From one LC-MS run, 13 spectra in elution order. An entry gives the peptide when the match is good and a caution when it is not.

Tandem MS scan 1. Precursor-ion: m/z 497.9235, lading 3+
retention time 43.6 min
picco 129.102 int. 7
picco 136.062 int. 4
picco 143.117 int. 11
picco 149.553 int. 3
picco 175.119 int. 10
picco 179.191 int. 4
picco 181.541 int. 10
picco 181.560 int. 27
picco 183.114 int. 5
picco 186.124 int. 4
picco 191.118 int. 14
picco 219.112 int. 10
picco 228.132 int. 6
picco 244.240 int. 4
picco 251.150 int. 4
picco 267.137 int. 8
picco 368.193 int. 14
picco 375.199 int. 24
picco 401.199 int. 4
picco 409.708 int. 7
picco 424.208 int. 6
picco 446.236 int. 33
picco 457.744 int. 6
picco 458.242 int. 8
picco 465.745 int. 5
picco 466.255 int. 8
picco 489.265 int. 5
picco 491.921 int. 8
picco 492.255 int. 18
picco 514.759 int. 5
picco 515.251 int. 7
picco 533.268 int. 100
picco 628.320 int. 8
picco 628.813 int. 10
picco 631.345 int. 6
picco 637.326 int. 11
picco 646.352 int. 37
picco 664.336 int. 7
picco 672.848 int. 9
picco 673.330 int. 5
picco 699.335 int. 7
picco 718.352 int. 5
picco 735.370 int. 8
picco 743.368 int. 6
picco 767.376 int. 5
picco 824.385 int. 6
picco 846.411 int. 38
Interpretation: FAAK[+57.0215]GEGQLSAAER (45%); or FAAKGE[+57.0215]GQLSAAER (25%); or another sequence or form (30%)
Same sequence; the site is what is uncertain.
Peak assignments (top candidate): 175.119 = y1 | 191.118 = a2 | 219.112 = b2 | 267.137 = y5(2+) | 375.199 = y3 | 446.236 = y4 | 458.242 = b4-17 | 491.921 = precursor-18(3+) | 514.759 = b10-18(2+) | 533.268 = y5 | 628.320 = y12-18(2+) | 628.813 = y12-17(2+) | 637.326 = y12(2+) | 646.352 = y6 | 664.336 = y13-17(2+) | 672.848 = y13(2+) | 718.352 = b7 | 846.411 = b8

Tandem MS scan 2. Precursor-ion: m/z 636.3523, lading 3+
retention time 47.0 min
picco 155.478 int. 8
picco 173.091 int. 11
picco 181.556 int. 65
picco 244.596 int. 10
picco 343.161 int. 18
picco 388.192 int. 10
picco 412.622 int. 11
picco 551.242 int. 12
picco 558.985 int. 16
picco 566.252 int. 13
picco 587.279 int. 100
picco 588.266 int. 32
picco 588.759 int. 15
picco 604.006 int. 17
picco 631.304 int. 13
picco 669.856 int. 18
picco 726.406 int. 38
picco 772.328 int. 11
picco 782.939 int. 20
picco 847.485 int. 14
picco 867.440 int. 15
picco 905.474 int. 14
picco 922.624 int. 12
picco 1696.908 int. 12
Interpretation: no confident match

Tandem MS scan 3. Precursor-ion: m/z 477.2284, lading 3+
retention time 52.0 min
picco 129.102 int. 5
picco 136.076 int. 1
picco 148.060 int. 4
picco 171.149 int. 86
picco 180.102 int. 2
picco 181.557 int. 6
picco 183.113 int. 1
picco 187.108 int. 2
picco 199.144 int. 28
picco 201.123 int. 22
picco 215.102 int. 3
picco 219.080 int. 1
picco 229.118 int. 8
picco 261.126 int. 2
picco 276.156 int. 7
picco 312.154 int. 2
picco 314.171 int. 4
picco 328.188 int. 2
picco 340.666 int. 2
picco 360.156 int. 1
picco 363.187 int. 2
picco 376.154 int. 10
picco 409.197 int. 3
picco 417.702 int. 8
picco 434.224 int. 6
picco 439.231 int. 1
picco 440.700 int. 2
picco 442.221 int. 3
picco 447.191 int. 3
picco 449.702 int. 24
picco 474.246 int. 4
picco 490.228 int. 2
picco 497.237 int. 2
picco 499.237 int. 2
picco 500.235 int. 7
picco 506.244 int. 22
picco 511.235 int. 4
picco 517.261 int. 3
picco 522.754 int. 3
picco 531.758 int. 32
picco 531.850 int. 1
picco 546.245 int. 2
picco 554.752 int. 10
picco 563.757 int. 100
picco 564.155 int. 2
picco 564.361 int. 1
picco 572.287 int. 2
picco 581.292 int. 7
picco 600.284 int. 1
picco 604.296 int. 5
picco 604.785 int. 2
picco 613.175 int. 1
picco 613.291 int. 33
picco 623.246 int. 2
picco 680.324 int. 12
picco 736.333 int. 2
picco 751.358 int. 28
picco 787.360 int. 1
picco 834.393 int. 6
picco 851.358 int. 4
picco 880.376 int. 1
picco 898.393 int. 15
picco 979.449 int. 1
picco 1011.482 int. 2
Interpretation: none found

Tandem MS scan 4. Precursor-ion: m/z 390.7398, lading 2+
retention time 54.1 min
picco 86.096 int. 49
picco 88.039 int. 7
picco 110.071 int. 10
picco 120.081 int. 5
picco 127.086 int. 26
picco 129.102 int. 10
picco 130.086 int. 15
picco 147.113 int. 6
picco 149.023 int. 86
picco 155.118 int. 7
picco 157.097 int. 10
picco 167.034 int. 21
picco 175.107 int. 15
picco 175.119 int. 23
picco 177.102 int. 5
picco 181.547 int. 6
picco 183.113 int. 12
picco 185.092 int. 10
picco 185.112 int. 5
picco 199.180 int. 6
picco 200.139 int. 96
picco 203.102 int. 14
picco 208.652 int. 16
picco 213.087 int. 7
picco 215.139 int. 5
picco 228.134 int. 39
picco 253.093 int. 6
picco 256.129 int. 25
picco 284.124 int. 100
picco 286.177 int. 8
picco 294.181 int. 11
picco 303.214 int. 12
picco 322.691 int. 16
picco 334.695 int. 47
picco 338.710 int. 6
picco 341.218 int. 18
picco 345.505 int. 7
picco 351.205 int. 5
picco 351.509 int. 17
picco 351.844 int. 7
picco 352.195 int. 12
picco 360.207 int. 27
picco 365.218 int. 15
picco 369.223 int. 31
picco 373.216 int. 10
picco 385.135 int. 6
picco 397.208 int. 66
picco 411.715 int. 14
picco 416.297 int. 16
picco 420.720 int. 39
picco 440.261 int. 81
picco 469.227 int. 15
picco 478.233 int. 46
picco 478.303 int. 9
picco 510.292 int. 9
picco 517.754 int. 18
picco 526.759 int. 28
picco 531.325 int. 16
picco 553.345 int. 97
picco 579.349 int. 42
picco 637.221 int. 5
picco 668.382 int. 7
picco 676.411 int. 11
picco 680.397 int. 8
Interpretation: NLIAPPR (85%); or another sequence or form (15%)
Bond coverage: 4 of 6
Peak assignments: 86.096 = imm L/I | 175.119 = y1 | 200.139 = a2 | 228.134 = b2 | 341.218 = b3 | 352.195 = y3-17 | 369.223 = y3 | 440.261 = y4 | 553.345 = y5

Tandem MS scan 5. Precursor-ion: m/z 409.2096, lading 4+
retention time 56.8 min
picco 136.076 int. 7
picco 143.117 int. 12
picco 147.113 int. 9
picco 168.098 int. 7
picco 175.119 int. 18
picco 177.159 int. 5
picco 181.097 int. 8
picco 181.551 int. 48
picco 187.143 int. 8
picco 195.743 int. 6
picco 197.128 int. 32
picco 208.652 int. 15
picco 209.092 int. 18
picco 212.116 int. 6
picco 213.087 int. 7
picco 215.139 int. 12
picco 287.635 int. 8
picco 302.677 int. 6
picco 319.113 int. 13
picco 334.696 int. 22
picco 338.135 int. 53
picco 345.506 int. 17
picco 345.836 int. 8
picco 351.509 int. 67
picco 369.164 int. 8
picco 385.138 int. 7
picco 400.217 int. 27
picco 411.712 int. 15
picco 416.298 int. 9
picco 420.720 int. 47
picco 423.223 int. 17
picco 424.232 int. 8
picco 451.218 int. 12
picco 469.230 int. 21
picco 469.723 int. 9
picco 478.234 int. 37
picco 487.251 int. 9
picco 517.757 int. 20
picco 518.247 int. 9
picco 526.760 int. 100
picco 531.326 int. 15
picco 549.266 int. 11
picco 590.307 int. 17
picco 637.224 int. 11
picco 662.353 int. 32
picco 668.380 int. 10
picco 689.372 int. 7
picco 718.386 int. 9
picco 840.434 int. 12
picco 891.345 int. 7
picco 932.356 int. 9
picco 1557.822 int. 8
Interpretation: EPEILPDGDHDLKR (99%)
Bond coverage: 8 of 13
Peak assignments: 175.119 = y1 | 208.652 = y3(2+) | 209.092 = b2-18 | 213.087 = internal PD | 334.696 = y5(2+) | 338.135 = b3-18 | 351.509 = y9(3+) | 385.138 = internal PDGD | 411.712 = y7-18(2+) | 416.298 = y3 | 420.720 = y7(2+) | 451.218 = b4-18 | 469.230 = b4 | 469.723 = y8-17(2+) | 478.234 = y8(2+) | 517.757 = y9-18(2+) | 518.247 = y9-17(2+) | 526.760 = y9(2+) | 531.326 = y4 | 637.224 = internal PDGDHD | 668.380 = y5 | 840.434 = y7

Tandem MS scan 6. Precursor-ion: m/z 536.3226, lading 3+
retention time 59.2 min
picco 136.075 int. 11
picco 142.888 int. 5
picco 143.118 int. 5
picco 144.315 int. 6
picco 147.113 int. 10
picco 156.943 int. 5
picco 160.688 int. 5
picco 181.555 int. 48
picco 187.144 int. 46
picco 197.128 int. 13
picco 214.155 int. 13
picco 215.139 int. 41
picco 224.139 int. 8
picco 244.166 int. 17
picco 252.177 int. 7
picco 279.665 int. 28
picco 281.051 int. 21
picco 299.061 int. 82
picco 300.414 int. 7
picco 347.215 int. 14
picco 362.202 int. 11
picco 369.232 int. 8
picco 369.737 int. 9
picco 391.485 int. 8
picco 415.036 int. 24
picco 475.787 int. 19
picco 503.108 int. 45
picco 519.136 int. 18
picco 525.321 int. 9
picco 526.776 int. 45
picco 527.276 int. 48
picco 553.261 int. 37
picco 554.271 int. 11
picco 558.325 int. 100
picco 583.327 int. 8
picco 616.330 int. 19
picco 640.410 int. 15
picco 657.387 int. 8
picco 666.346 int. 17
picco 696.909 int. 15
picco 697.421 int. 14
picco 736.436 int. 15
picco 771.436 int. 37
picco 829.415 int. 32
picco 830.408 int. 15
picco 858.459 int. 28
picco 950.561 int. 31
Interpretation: TLVKPTPVNVPVSQK (99%)
Bond coverage: 9 of 14
Peak assignments: 147.113 = y1 | 187.144 = a2 | 197.128 = b2-18 | 215.139 = b2 | 279.665 = y5(2+) | 362.202 = y3 | 369.232 = b7(2+) | 475.787 = b9(2+) | 525.321 = b10(2+) | 558.325 = y5 | 583.327 = y11(2+) | 640.410 = b6 | 657.387 = y6 | 696.909 = y13(2+) | 771.436 = y7 | 950.561 = b9

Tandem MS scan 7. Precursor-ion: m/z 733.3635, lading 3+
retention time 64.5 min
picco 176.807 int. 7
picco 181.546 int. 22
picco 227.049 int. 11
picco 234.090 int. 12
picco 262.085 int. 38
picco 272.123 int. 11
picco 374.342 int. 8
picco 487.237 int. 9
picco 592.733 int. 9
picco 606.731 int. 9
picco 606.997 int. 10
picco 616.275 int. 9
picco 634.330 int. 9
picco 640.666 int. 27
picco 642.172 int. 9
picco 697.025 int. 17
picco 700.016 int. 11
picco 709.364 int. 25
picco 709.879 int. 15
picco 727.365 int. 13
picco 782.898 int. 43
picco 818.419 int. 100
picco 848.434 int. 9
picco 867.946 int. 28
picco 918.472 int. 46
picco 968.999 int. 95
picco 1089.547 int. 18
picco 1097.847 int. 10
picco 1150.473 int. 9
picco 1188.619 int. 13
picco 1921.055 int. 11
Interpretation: TC[+57.0215]TTVAFTQVNSEDK[+57.0215]GALAK (20%); or TC[+57.0215]TTVAFTQVNSE[+57.0215]DKGALAK (10%); or TC[+57.0215]TTVAFTQVNSED[+57.0215]KGALAK (5%); or another sequence or form (65%)
Same sequence; the site is what is uncertain.
Peak assignments (top candidate): 234.090 = a2 | 262.085 = b2 | 616.275 = b6-18 | 709.364 = y13(2+) | 727.365 = precursor-18(3+) | 782.898 = y14(2+) | 818.419 = y15(2+) | 867.946 = y16(2+) | 918.472 = y17(2+) | 968.999 = y18(2+) | 1089.547 = y10 | 1188.619 = y11

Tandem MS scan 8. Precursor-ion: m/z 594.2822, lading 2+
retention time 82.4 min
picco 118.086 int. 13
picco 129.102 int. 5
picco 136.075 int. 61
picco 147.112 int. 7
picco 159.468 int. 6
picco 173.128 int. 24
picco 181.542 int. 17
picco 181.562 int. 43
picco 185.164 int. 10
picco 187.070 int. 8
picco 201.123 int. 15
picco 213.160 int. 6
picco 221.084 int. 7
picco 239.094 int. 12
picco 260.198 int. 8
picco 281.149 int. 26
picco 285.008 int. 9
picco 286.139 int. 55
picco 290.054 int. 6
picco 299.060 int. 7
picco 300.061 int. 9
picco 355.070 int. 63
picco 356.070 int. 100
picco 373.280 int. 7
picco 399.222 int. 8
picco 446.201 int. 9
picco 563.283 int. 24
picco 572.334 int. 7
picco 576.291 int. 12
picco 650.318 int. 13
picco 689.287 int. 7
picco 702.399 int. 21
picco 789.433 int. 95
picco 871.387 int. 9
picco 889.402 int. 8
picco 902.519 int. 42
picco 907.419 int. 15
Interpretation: SLYSSSPGGAYV (90%)
Bond coverage: 5 of 11
Peak assignments: 118.086 = y1 | 136.075 = imm Y | 173.128 = a2 | 201.123 = b2 | 281.149 = y2 | 446.201 = internal PGGAY | 563.283 = y6 | 650.318 = y7 | 889.402 = b10-18 | 907.419 = b10

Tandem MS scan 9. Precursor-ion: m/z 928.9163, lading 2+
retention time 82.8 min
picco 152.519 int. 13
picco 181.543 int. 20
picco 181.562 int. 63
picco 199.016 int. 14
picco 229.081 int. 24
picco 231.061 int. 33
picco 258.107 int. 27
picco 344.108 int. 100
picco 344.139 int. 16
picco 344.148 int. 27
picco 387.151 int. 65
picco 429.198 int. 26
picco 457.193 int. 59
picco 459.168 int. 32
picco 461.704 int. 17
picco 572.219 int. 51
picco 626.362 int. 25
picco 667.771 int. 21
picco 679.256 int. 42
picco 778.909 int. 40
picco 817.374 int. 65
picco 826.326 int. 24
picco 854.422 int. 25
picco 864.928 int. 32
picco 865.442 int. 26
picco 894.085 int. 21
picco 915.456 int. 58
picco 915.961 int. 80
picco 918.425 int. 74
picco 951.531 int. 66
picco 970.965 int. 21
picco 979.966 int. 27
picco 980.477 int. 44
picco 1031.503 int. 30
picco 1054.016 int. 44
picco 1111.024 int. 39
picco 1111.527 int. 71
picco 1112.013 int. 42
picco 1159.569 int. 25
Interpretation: [+57.0215]-AEEYEFLTPM[+15.9949]EEAPK (30%); or another sequence or form (70%)
Peak assignments: 258.107 = b2 | 387.151 = b3 | 679.256 = b5 | 817.374 = y7 | 826.326 = b6 | 854.422 = y8-64 | 918.425 = y8 | 1031.503 = y9

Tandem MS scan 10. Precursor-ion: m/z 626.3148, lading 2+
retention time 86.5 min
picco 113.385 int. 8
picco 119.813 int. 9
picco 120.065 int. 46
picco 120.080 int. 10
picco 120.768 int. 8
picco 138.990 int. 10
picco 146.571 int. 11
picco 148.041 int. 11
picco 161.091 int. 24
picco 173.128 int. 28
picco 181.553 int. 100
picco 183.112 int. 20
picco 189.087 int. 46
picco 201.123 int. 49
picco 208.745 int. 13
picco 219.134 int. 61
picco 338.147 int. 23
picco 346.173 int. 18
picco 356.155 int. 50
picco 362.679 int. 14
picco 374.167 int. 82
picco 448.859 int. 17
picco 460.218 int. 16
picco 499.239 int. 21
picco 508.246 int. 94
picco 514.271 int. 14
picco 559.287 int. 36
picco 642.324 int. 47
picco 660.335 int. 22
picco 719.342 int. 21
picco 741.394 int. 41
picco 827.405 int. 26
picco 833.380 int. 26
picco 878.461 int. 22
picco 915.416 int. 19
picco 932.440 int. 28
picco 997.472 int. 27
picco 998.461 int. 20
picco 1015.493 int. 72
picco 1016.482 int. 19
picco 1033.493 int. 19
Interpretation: STGGAPTFNVTVT (99%)
Bond coverage: 7 of 12
Peak assignments: 120.065 = y1 | 120.080 = imm F | 161.091 = a2 | 189.087 = b2 | 201.123 = y2-18 | 219.134 = y2 | 346.173 = a5 | 356.155 = b5-18 | 374.167 = b5 | 460.218 = internal PTFN | 559.287 = internal PTFNV | 660.335 = internal PTFNVT | 719.342 = b8 | 833.380 = b9 | 878.461 = y8 | 915.416 = b10-17 | 932.440 = b10 | 1015.493 = b11-18 | 1016.482 = b11-17 | 1033.493 = b11

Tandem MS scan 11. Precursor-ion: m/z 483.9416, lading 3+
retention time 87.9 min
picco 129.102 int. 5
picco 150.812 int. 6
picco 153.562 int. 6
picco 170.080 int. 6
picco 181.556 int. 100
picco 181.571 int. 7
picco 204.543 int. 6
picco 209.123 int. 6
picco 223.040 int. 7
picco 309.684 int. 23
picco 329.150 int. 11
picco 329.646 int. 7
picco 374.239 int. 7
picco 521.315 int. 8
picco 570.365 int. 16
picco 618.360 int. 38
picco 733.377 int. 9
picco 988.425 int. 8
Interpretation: KVLGTAFDPFLGGK (90%)
Bond coverage: 5 of 13
Peak assignments: 129.102 = y1-18 | 309.684 = y6(2+) | 374.239 = y4 | 521.315 = y5 | 570.365 = b6 | 618.360 = y6 | 733.377 = y7

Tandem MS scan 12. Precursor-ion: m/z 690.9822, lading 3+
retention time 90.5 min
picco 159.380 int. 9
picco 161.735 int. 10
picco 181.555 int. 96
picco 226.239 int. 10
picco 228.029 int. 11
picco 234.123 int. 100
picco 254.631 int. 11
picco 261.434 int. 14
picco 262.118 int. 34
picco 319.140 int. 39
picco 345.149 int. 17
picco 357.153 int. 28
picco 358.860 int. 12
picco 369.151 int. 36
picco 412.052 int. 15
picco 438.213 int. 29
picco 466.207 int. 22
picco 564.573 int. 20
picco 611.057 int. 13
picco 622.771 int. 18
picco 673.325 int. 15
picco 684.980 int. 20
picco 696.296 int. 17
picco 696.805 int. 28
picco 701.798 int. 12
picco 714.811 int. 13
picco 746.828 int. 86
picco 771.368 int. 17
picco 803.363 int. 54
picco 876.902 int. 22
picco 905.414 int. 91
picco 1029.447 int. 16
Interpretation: [+57.0215]-GFGFITFTNPEHASDAM[+15.9949]R (30%); or another sequence or form (70%)
Peak assignments: 234.123 = a2 | 262.118 = b2 | 319.140 = b3 | 438.213 = a4 | 466.207 = b4 | 622.771 = y11(2+) | 684.980 = precursor-18(3+) | 696.296 = y12(2+) | 746.828 = y13(2+) | 771.368 = y14-64(2+) | 803.363 = y14(2+) | 876.902 = y15(2+) | 905.414 = y16(2+) | 1029.447 = y9

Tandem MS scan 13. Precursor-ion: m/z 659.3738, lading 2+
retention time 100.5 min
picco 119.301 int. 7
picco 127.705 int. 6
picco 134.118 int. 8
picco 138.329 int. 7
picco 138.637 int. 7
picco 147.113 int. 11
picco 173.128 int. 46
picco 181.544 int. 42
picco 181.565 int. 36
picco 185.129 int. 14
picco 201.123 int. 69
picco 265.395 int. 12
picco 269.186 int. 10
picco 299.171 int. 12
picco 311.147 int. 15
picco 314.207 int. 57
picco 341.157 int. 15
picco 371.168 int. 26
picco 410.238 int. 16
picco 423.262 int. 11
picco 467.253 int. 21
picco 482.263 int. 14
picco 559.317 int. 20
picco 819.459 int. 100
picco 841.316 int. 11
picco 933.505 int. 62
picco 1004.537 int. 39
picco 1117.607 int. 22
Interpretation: SLLANPVAEYLK (99%)
Bond coverage: 6 of 11
Peak assignments: 147.113 = y1 | 173.128 = a2 | 185.129 = internal LA | 201.123 = b2 | 299.171 = internal LAN | 314.207 = b3 | 410.238 = y7(2+) | 423.262 = y3 | 467.253 = y8(2+) | 482.263 = b5-17 | 559.317 = y10(2+) | 819.459 = y7 | 933.505 = y8 | 1004.537 = y9 | 1117.607 = y10

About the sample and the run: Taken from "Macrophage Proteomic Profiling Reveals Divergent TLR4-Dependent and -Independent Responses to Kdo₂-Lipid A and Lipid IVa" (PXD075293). Species: Mus musculus. Recorded for this sample: strain: immortalized bone-marrow-derived macrophages (iBMDM); material: cells; genotype: AOAH knockout; treatment: Pam3CSK4 priming then transfected Kdo2-lipid A (double stimulation); time: 6 h priming then 24 h transfection. The proteins underwent trypsin digestion. Setup: LTQ Orbitrap Elite, HCD.